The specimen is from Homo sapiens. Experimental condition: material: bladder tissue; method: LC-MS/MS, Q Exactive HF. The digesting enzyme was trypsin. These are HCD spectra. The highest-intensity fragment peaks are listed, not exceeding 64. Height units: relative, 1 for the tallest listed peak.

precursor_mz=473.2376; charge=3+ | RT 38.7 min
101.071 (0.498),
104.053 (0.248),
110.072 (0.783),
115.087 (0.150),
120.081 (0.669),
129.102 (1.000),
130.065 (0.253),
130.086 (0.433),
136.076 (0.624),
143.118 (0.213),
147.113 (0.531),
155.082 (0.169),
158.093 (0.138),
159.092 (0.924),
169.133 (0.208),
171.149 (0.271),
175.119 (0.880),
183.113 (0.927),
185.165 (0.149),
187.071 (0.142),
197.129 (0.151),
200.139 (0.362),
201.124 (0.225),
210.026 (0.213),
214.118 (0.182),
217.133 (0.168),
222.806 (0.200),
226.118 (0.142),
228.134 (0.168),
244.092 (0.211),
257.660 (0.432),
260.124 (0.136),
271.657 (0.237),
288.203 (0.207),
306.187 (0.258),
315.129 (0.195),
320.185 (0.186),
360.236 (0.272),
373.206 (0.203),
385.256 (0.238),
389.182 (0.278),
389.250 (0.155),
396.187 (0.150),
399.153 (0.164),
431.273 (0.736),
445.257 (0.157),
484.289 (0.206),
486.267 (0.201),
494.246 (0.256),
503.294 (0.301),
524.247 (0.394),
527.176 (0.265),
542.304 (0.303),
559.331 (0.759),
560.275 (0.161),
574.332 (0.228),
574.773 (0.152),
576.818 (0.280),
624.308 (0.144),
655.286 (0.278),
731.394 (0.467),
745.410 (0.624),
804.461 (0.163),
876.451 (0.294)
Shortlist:
- QVADQMWQAGKR | 0.99
PTMs: none
Mass error: -1.6 ppm
Share of listed intensity explained: 39%
Cleavages seen: 8 of 11
Measured neutral mass: 1416.691 Da
Stretches of unproven order: Q1-V2, D4-Q5, G10-K11
Ion assignments:
mz,ion
101.071,a1
104.053,imm. M
158.093,y1-NH3
159.092,imm. W
175.119,y1
200.139,a2
228.134,b2
271.657,y5-NH3++
315.129,internal ADQ
360.236,y3
373.206,y6++
396.187,b4-H2O
431.273,y4
494.246,y8-NH3++
524.247,b5-H2O
542.304,y5-NH3
559.331,y5
560.275,y9++
655.286,b6-H2O
745.410,y6
876.451,y7